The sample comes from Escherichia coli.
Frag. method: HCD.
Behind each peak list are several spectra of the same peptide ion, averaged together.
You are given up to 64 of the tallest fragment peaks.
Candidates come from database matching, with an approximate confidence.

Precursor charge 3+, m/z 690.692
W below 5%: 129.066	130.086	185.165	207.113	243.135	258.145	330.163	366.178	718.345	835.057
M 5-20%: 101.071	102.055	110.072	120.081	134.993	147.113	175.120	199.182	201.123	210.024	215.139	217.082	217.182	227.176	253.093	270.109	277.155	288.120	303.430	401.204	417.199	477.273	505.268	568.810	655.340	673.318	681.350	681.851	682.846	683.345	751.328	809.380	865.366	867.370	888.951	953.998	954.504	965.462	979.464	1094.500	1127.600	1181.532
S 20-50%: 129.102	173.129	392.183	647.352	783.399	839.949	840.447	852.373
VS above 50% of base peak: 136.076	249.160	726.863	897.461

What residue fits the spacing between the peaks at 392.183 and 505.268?
Between the peaks lies a gap of 113.085, matching leucine or isoleucine (L/I), for which the residue mass is 113.084.

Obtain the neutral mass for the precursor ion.
It comes to 2069.054 Da, via (m/z − 1.00728) × 3.

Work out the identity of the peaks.
175.120: y1; 568.810: y9 2+; 683.345: y11 2+; 726.863: y12 2+; 783.399: y13 2+; 839.949: y14 2+; 897.461: y15 2+; 953.998: y16 2+; 277.155: b2; 392.183: b3; 505.268: b4; 718.345: y12-NH3 2+; 888.951: y15-NH3 2+; 249.160: a2; 477.273: a4; 173.129: int(IS-CO); 199.182: int(LI-CO); 201.123: int(IS); 217.082: int(ES); 227.176: int(LI); 102.055: imm(E); 120.081: imm(F); 136.076: imm(Y); 840.447: y14 2+ iso1; 954.504: y16 2+ iso1

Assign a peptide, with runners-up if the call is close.
YLDLISNDESRNTFKVR - 0.99

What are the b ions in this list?
b2, b3 and b4.

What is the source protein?
Lysine--tRNA ligase (lysS, P0A8N3), residues 171 to 187.

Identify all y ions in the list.
y1, y9, y11, y12, y13, y14, y15 and y16.

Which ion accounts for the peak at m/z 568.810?
At m/z 568.810 the ion is y9 2+, which denotes the last 9 residues (ESRNTFKVR), charge 2+.